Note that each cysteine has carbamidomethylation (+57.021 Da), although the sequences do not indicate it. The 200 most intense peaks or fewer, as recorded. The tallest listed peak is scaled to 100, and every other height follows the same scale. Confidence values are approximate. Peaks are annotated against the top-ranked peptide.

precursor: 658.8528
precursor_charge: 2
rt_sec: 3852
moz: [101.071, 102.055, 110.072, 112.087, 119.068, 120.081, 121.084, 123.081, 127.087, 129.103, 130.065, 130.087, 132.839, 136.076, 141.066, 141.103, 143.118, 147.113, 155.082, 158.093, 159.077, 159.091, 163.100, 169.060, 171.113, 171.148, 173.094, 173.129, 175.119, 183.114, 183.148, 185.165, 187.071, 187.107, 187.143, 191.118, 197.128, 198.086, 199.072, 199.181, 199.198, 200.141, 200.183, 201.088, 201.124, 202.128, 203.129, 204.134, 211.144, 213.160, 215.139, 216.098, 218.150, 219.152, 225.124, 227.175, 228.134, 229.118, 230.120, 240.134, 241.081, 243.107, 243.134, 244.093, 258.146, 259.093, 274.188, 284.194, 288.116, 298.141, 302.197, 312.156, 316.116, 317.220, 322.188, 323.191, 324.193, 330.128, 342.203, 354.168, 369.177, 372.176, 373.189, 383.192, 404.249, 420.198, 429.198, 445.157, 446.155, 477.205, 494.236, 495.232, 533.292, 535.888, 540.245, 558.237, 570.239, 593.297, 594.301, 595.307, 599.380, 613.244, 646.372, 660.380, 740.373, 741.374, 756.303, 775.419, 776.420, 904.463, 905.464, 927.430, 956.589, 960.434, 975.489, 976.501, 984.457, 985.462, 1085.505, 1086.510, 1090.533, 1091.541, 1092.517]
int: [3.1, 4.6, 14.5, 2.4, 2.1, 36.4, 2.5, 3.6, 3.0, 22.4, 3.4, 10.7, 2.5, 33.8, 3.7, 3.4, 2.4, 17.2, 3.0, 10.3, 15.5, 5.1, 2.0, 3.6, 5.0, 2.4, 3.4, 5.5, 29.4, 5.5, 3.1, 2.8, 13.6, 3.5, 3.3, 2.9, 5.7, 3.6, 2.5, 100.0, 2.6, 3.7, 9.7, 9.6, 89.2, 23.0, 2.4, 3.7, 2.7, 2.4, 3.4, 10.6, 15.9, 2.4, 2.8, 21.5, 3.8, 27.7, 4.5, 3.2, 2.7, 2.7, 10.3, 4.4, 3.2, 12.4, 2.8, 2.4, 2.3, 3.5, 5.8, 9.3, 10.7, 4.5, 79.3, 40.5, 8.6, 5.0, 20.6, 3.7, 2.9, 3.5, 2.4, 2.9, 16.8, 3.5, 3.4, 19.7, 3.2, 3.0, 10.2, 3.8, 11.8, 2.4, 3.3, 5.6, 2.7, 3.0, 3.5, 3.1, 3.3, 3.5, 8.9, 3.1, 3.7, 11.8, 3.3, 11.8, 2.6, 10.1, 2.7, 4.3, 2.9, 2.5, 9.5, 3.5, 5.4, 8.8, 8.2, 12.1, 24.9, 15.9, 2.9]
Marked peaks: imm(E) = 102.06 | y1-H2O = 129.10 | y1-NH3 = 130.09 | y1 = 147.11 | a2 = 199.18 | y2-H2O = 200.14 | a2 iso1 = 200.18 | y2-NH3 = 201.12 | y2-NH3 iso1 = 202.13 | y2-NH3 iso2 = 203.13 | y2 = 218.15 | y2 iso1 = 219.15 | b2 = 227.18 | int SVA-H2O = 240.13 | int SVA = 258.15 | int DAE = 316.12 | y3 = 317.22 | int AEE = 330.13 | b3 = 342.20 | int EEI-H2O = 354.17 | int EEI = 372.18 | y4 = 404.25 | int LDAE = 429.20 | int DAEE = 445.16 | y5 = 533.29 | y11-H2O++ = 593.30 | y6 = 646.37 | y7 = 775.42 | y7 iso1 = 776.42 | y8 = 904.46 | y8 iso1 = 905.46 | y9 = 975.49 | y9 iso1 = 976.50 | y10 = 1090.53 | y10 iso1 = 1091.54
Peptide call: LLDAEEIESVAK
P(correct): 0.99
PTMs: none
Chemical formula: C57H97N13O22
Calculated mass: 1315.6871 Da
Precursor error: +3.0 ppm
Bond coverage: 10 of 11
Protein's organism: Phaeodactylum tricornutum
Observed mass: 1315.691 Da
Order not shown by the fragments: none

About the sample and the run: Sampled organism(s): Phaeodactylum tricornutum. Sample details: strain: Pt1 CCMP2561; material: cells; time: 7 days. Protease: trypsin. Instrument and fragmentation method: Q Exactive HF, HCD.